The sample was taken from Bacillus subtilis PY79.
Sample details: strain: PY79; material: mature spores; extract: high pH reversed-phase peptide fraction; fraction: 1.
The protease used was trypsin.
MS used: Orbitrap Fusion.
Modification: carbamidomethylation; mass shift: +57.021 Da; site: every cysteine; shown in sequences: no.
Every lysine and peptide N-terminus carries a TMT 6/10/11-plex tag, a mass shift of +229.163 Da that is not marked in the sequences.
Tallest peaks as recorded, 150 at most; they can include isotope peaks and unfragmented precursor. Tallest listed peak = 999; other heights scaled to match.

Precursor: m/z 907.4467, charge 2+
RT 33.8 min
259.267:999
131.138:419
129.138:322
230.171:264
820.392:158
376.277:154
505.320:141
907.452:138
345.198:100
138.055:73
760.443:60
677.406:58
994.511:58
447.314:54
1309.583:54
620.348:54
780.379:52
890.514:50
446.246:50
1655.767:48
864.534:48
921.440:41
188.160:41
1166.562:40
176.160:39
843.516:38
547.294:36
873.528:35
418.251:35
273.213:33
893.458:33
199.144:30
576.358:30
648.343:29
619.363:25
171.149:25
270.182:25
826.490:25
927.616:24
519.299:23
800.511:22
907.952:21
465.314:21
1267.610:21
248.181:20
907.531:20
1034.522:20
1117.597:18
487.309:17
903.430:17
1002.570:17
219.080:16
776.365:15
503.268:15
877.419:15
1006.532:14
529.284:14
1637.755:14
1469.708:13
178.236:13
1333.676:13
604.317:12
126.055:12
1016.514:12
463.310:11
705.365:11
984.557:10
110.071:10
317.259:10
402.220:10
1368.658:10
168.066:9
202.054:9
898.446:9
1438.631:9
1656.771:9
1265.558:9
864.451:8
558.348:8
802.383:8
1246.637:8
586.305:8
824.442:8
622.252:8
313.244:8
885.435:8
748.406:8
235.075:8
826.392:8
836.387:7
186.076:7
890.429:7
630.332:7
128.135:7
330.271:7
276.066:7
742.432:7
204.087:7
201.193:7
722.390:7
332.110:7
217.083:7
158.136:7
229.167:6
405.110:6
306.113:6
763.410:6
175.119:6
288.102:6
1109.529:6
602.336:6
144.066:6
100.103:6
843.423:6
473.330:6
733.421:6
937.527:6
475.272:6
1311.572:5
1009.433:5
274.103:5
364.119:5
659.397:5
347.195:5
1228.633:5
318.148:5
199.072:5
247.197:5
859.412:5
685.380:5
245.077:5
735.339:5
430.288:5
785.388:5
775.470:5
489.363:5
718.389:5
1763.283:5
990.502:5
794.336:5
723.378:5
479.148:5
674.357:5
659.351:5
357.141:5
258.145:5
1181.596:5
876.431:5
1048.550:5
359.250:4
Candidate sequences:
* DTTTGDTLCDEK [99%]
Modifications: only the fixed ones
Formula: C68[13C]8H126N16[15N]2O30S
Backbone bonds with an ion: 11 of 11
Source protein: Elongation factor G (fusA, P80868)
Position in protein: 381-392
Taxon: Bacillus subtilis
Order not fixed by the main ion series: none
Peak labels:
y_1 +K: 376.28
y_2 +E: 505.32
y_3 +D: 620.35
y_4 +C: 780.38
y_5 +L: 893.46
y_6 +T: 994.51
y_7 +D: 1109.53
y_8 +G: 1166.56
y_9 +T: 1267.61
y_10 +T: 1368.66
y_11 +T: 1469.71
b_1 +D: 345.20
b_2 +T: 446.25
b_3 +T: 547.29
b_4 +T: 648.34
b_5 +G: 705.37
b_6 +D: 820.39
b_7 +T: 921.44
b_8 +L: 1034.52
b_10 +CD: 1309.58
b_11 +E: 1438.63
y_1-NH3: 359.25
y_2-H2O: 487.31
y_3-H2O: 602.34
y_5-NH3: 876.43
b_3-H2O: 529.28
b_4-H2O: 630.33
b_6-H2O: 802.38
b_7-H2O: 903.43
b_8-H2O: 1016.51
a_2: 418.25
a_3: 519.30
a_8: 1006.53
p-H2O^2+: 898.45
p^2+: 907.45
internal-TGD: 274.10
internal-CDE: 405.11
cleaved tag: 230.17
reporter ion: 128.14
reporter ion: 129.14
reporter ion: 131.14
p^2+ iso1: 907.95